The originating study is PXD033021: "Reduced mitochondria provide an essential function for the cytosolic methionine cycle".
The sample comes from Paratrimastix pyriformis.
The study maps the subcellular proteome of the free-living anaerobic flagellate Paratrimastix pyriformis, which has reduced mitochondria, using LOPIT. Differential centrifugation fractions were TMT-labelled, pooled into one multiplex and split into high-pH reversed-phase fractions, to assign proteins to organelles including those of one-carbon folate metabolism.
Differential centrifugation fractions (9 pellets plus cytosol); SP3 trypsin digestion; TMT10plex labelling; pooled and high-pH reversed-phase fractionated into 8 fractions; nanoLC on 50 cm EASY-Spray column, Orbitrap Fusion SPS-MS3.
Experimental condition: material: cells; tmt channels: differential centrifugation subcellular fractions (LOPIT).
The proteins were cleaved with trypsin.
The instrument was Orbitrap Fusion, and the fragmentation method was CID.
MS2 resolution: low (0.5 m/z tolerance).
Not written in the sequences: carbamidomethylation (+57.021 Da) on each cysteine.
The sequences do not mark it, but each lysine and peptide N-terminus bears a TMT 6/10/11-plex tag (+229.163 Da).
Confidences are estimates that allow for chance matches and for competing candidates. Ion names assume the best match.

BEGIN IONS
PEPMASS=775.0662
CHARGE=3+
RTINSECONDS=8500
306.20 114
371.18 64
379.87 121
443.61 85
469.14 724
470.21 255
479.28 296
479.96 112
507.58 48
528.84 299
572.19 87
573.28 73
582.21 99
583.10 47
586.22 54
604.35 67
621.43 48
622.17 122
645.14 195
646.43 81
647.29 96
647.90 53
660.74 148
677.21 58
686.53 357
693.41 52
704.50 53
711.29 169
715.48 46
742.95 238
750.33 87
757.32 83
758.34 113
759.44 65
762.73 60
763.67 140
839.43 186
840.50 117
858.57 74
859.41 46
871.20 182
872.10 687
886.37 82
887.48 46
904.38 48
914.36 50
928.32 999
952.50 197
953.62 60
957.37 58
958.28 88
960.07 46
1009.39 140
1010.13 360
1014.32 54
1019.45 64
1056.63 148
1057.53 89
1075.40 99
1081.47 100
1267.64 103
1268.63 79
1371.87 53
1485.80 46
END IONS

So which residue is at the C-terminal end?
Residue: arginine (R).

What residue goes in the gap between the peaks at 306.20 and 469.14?
gap=162.94; residue=tyrosine (Y); residue mass=163.06

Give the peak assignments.
y2 +MR at 306.20, y3 +Y at 469.14, y4 +L at 582.21, y5 +E at 711.29, y6 +Q at 839.43, y7 +I at 952.50, y8 +E at 1081.47, y10 +DA at 1267.64, y15++ at 904.38, b5 at 758.34, b5++ at 379.87, b6 +Q at 886.37, b7++ +A at 479.28, b8 +V at 1056.63, b8++ at 528.84, b10++ +DA at 622.17, b11 +E at 1371.87, b11++ at 686.53, b12++ +I at 742.95, b15++ +QEL at 928.32, b16++ +Y at 1009.39, b17++ +M at 1075.40, y5-H2O at 693.41, a6 at 858.57, y3 isotope at 470.21, y4 isotope at 583.10, b5 isotope at 759.44, y6 isotope at 840.50, b6 isotope at 887.48, y7 isotope at 953.62, b8 isotope at 1057.53, y10 isotope at 1268.63

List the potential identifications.
NTAEIQAVDAEIQELYMR
ID confidence: 99%

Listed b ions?
b5, b6, b7, b8, b10, b11, b12, b15, b16 and b17.

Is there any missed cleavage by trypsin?
Count: 0.

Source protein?
Uncharacterized protein (PAPYR_921, A0ABQ8UT47), residues 986 to 1003.

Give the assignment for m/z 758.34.
The signal at m/z 758.34 is annotated b5: the first 5 residues (NTAEI), charge 1+.